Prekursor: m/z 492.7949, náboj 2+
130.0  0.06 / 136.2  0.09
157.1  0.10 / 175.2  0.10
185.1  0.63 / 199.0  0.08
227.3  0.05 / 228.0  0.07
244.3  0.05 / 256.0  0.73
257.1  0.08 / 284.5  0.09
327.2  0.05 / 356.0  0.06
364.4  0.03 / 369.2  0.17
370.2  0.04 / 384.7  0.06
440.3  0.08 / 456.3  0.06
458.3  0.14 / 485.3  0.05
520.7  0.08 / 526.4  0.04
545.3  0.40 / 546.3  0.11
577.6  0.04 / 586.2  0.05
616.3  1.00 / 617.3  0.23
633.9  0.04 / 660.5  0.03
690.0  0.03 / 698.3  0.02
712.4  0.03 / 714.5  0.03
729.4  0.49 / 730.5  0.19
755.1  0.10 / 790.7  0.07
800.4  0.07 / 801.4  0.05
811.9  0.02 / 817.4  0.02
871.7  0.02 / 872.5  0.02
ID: [Acetyl]-AAAIASGLIR (confidence 0.99)
Chemical formula: C43H77N13O13; Calculated monoisotopic mass: 983.5764 Da; Precursor error: -1.1 ppm; From protein: Fibroblast growth factor 14 (Fgf14, P70379); Location: 2-11; Measured neutral mass: 983.575 Da
Peak assignments: 175.2 (y1); 458.3 (y4); 545.3 (y5); 616.3 (y6); 729.4 (y7); 800.4 (y8); 185.1 (b2); 256.0 (b3); 369.2 (b4); 712.4 (y7-NH3); 228.0 (a3); 157.1 (a2 or y1-H2O); 440.3 (b5 or y4-H2O); 370.2 (b4 M+1); 546.3 (y5 M+1); 617.3 (y6 M+1); 730.5 (y7 M+1)

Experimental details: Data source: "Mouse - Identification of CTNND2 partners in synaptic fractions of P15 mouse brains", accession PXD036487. The sample was sourced from Mus musculus. Recorded for this sample: strain: Swiss; material: brain synaptic membrane fraction; time: postnatal day 15. The digest was prepared with trypsin. Instrument: Orbitrap Fusion, HCD. Fragment masses are of low resolution, good to about 0.5 m/z.